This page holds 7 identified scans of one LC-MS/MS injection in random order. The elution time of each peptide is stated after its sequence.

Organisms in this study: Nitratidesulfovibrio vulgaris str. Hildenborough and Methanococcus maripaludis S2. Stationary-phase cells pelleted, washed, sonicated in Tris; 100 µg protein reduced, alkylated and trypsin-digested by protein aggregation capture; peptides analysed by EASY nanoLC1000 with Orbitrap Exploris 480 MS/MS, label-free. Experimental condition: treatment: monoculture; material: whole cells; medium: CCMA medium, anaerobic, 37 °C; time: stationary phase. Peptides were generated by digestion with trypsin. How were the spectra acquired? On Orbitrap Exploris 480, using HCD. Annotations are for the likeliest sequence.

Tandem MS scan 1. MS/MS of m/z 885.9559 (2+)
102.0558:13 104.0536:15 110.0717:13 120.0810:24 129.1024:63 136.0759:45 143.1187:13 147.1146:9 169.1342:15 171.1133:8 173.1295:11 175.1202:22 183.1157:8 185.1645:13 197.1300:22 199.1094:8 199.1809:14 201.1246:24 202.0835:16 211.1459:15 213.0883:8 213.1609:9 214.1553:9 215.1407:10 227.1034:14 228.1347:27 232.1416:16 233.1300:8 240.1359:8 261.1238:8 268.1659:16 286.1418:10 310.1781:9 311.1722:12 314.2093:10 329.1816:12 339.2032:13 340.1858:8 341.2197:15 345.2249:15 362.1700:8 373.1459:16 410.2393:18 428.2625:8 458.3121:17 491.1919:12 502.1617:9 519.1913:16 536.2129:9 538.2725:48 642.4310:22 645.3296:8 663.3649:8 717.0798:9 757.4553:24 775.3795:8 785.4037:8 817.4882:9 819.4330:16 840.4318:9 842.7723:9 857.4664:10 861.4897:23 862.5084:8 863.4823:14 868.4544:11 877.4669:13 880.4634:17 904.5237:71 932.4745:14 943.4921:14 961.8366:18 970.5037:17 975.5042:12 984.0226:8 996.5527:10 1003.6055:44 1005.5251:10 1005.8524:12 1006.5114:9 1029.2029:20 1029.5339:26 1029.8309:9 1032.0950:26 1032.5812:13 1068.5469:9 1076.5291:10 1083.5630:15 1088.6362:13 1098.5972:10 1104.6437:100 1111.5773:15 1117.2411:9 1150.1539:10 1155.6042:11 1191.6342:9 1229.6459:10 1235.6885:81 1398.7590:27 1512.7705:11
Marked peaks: 1104.6437: y10 | 1235.6885: y11 | 904.5237: y8 | 136.0759: Y immonium | 1003.6055: y9 | 1398.7590: y12 | 120.0810: F immonium | 757.4553: y7 | 642.4310: y6 | 175.1202: y1 | 458.3121: y4 | 202.0835: b2 | 232.1416: y2 | 519.1913: b5-NH3 | 373.1459: b4 | 345.2249: y3 | 104.0536: M immonium | 1512.7705: y13 | 536.2129: b5 | 362.1700: int(VFD) | 785.4037: y14^2
Candidate peptides:
  SNGNYMTVFDALLLGR: 0.90
RT (min): 52.1

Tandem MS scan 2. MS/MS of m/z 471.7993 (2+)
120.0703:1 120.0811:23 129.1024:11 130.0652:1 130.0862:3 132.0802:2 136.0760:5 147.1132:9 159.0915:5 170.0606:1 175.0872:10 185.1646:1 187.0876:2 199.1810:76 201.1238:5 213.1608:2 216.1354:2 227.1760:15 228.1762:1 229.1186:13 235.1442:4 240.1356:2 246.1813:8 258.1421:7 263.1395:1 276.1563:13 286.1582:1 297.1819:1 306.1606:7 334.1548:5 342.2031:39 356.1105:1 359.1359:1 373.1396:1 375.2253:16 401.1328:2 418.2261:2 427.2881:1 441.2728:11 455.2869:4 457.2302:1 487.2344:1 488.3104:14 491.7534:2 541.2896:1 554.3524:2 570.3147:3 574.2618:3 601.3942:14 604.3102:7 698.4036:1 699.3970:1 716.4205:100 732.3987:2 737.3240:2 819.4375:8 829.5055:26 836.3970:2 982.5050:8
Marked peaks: 716.4205: y6 | 199.1810: a2 | 342.2031: b3 | 829.5055: y7 | 375.2253: y3 | 227.1760: b2 | 488.3104: y4 | 601.3942: y5 | 276.1563: y2 | 229.1186: int(ID) | 441.2728: int(DILV) | 129.1024: y1-H2O | 147.1132: y1 | 258.1421: y2-H2O | 201.1238: int(ID-CO) | 455.2869: b4 | 130.0862: y1-NH3 | 213.1608: int(LV) | 699.3970: y6-NH3 | 698.4036: y6-H2O | 185.1646: int(LV-CO)
Candidate peptides:
  LIDILVEK: 0.99
RT (min): 30.4

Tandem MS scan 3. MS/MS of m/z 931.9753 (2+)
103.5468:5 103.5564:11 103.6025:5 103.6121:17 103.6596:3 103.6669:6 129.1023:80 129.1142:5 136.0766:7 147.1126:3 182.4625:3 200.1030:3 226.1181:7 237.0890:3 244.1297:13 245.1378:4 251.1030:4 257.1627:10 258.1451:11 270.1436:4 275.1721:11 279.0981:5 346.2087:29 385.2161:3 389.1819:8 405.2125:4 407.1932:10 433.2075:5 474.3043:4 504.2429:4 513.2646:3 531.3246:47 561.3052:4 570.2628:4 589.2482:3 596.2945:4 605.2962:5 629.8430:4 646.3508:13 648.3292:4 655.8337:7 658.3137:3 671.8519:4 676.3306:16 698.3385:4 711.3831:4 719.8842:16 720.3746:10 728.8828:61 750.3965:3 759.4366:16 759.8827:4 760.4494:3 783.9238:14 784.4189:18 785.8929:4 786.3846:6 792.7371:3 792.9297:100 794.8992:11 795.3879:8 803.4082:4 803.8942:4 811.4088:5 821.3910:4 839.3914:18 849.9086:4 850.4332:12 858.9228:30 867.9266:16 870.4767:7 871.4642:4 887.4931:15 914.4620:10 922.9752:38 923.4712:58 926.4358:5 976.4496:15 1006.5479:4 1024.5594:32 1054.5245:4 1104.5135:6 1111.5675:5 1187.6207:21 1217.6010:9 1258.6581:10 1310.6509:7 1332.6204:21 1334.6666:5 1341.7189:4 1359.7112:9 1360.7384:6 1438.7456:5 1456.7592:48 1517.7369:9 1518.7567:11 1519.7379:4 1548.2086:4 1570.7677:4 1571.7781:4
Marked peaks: 792.9297: y14^2 | 129.1023: y1-H2O | 728.8828: y13^2 | 923.4712: p-NH3^2 | 1456.7592: y13 | 531.3246: y5 | 922.9752: p-H2O^2 | 1024.5594: y9 | 858.9228: b15^2 | 346.2087: y3 | 1332.6204: b11 | 1187.6207: y10 | 784.4189: y14-NH3^2 | 839.3914: b7 | 759.4366: y7 | 676.3306: b6 | 719.8842: y13-H2O^2 | 887.4931: y8 | 976.4496: b8 | 783.9238: y14-H2O^2 | 646.3508: y6 | 244.1297: int(DK) | 850.4332: y15^2 | 275.1721: y2 | 794.8992: b14^2 | 258.1451: y2-NH3 | 720.3746: y13-NH3^2 | 1258.6581: y11 | 407.1932: b3 | 257.1627: y2-H2O | 1359.7112: y12 | 1517.7369: b13 | 1217.6010: b10 | 389.1819: b3-H2O | 136.0766: Y immonium | 870.4767: y8-NH3 | 1104.5135: b9 | 786.3846: b14-NH3^2 | 605.2962: b5 | 1438.7456: y13-H2O | 279.0981: b2 | 433.2075: int(PTAY) | 504.2429: b4 | 849.9086: b15-H2O^2 | 1571.7781: b14-H2O M+1 | 671.8519: y12-NH3^2 | 251.1030: a2 | 270.1436: int(PTA) | 821.3910: b7-H2O | 1006.5479: y9-H2O | 1570.7677: b14-H2O | 785.8929: b14-H2O^2 | 474.3043: y4 | 147.1126: y1 | 658.3137: b6-H2O | 200.1030: int(AQ)
Candidate peptides:
  YDKPTAYHQLDGKAQK: 0.99
RT (min): 9.8

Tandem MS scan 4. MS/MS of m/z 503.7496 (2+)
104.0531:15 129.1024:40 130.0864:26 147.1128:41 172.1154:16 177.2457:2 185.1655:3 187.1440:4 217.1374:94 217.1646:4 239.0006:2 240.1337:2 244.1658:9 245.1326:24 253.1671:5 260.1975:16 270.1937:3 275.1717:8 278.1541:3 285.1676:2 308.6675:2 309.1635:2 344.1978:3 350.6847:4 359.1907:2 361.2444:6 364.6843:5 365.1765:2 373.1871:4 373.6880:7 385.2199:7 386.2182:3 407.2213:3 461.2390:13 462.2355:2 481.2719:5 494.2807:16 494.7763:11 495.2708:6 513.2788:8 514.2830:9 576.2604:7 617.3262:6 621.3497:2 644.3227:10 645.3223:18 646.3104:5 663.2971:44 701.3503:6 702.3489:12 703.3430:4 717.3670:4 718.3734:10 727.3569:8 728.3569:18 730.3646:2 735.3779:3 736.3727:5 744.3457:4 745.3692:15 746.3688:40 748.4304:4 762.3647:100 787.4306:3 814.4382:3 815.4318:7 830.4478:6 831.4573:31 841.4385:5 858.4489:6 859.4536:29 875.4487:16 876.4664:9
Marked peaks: 762.3647: y8 | 217.1374: a2 | 663.2971: y7 | 147.1128: y1 | 129.1024: y1-H2O | 130.0864: y1-NH3 | 245.1326: b2 | 875.4487: y9 | 104.0531: M immonium | 461.2390: y5 | 275.1717: y3 | 576.2604: y6 | 744.3457: y8-H2O | 344.1978: b3
Candidate peptides:
  MIVSDGEGAK: 0.99
Probable second peptide in the scan: IRDQMTLK (2+, m/z 502.78): 260.1975: y2 | 270.1937: b2 | 361.2444: y3 | 385.2199: b3 | 513.2788: b4 | 644.3227: b5 | 745.3692: b6 | 858.4489: b7
RT (min): 11.7

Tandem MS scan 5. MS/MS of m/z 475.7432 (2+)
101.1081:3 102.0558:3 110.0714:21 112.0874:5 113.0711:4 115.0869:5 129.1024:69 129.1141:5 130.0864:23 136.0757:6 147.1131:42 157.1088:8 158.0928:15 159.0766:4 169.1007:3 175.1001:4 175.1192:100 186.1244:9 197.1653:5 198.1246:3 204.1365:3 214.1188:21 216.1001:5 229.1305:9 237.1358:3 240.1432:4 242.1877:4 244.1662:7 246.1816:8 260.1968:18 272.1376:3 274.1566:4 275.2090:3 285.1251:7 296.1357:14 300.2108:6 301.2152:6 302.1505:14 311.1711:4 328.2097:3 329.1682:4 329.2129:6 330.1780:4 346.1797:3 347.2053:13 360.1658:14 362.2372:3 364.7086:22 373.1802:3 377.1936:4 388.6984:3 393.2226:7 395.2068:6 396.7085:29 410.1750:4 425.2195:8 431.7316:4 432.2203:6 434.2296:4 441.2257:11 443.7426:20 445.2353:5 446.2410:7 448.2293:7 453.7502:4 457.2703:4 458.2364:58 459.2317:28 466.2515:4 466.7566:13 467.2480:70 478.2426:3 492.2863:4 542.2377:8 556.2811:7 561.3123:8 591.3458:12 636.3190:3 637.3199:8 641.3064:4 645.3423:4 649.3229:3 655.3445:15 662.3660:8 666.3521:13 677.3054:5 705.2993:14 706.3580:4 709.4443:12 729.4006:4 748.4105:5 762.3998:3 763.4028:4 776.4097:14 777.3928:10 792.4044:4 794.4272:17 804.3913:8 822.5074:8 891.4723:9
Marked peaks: 129.1024: y1-H2O | 147.1131: y1 | 396.7085: y6^2 | 130.0864: y1-NH3 | 364.7086: y6-CH4SO^2 | 110.0714: H immonium | 443.7426: p-CH4SO^2 | 655.3445: y5 | 705.2993: b6 | 296.1357: b3 | 246.1816: y2 | 425.2195: y7^2 | 542.2377: b5 | 556.2811: y4 | 393.2226: y7-CH4SO^2 | 395.2068: b4 | 136.0757: Y immonium | 677.3054: a6 | 641.3064: b6-CH4SO | 377.1936: b4-H2O | 159.0766: b2 | 792.4044: y6 | 101.1081: K immonium | 478.2426: b5-CH4SO
Candidate peptides:
  TGHVM[Oxidation]YVK: 0.99
RT (min): 7.9

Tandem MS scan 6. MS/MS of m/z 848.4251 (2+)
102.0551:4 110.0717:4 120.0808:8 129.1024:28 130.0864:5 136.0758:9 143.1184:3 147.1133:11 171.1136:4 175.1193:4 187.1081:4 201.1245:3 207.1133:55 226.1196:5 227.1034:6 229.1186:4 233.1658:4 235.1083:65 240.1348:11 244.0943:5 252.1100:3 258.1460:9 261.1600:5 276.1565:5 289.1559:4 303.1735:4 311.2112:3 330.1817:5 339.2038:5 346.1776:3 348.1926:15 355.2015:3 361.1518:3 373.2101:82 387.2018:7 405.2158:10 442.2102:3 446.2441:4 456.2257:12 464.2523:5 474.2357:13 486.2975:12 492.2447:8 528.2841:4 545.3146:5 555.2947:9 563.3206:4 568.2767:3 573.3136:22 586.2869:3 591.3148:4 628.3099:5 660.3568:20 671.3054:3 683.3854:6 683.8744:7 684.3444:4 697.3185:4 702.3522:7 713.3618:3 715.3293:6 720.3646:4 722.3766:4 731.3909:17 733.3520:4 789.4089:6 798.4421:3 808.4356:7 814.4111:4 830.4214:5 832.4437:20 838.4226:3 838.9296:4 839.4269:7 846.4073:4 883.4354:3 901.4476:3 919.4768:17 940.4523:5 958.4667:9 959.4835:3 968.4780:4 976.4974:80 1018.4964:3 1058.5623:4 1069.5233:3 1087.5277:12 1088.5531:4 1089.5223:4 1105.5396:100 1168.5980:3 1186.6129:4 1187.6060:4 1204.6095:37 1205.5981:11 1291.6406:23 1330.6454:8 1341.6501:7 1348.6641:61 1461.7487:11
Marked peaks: 1105.5396: y11 | 373.2101: y3 | 976.4974: y10 | 235.1083: b2 | 1348.6641: y14 | 207.1133: a2 | 1204.6095: y12 | 129.1024: y1-H2O | 1291.6406: y13 | 660.3568: y6 | 832.4437: y8 | 919.4768: y9 | 731.3909: y7 | 348.1926: b3 | 474.2357: b5-H2O | 486.2975: y4 | 1087.5277: y11-H2O | 147.1133: y1 | 1461.7487: y15 | 405.2158: b4 | 258.1460: y2-H2O | 492.2447: b5 | 1330.6454: y14-H2O | 120.0808: F immonium | 839.4269: p-H2O^2 | 387.2018: b4-H2O | 702.3522: b7-H2O | 227.1034: int(PE) | 130.0864: y1-NH3 | 464.2523: a5 | 330.1817: b3-H2O | 261.1600: int(FL) | 276.1565: y2 | 171.1136: int(LG) | 591.3148: b6 | 722.3766: y15-H2O^2 | 720.3646: b7 | 563.3206: a6 | 233.1658: int(FL-CO) | 846.4073: b9-H2O | 229.1186: int(VE) | 102.0551: E immonium | 187.1081: int(SV) | 201.1245: int(SL) | 1018.4964: b11-H2O | 355.2015: y3-H2O | 143.1184: int(LG-CO)
Candidate peptides:
  SFLGSVEGSTASSLPEK: 0.99
RT (min): 29.0

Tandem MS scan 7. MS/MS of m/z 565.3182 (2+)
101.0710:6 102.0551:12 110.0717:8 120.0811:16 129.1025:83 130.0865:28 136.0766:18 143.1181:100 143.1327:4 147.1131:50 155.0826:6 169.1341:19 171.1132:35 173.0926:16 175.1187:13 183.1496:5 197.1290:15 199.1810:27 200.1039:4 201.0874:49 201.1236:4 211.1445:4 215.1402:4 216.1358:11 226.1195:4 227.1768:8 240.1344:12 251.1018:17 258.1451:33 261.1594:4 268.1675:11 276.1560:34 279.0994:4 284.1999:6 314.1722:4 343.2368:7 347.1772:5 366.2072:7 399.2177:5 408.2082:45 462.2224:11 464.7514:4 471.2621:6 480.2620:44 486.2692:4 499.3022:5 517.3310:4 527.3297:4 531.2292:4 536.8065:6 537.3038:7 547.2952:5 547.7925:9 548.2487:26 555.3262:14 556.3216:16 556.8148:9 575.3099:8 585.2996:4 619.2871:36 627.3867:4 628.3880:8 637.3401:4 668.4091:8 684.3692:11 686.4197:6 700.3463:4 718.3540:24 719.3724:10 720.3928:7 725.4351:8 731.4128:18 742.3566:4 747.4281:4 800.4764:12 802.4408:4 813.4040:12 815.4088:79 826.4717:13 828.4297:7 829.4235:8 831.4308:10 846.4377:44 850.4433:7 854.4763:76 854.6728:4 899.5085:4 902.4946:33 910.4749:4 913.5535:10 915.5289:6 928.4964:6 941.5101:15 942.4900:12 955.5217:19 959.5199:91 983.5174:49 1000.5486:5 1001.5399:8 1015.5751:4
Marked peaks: 143.1181: a2 | 959.5199: y8 | 129.1025: y1-H2O | 854.4763: b8 | 147.1131: y1 | 983.5174: b9 | 846.4377: y7 | 480.2620: y8^2 | 171.1132: b2 | 276.1560: y2 | 258.1451: y2-H2O | 130.0865: y1-NH3 | 199.1810: int(IL-CO) | 955.5217: a9 | 731.4128: y6 | 941.5101: y8-H2O | 555.3262: b5 | 102.0551: E immonium | 942.4900: y8-NH3 | 462.2224: y4 | 227.1768: int(IL) | 668.4091: b6 | 725.4351: b7 | 575.3099: y5 | 537.3038: y9^2 M+1 | 828.4297: y7-H2O | 366.2072: y6^2 | 536.8065: y9^2 | 284.1999: b3 | 471.2621: y8-H2O^2 | 527.3297: a5
Candidate peptides:
  GILDRIGEEK: 0.99
RT (min): 22.3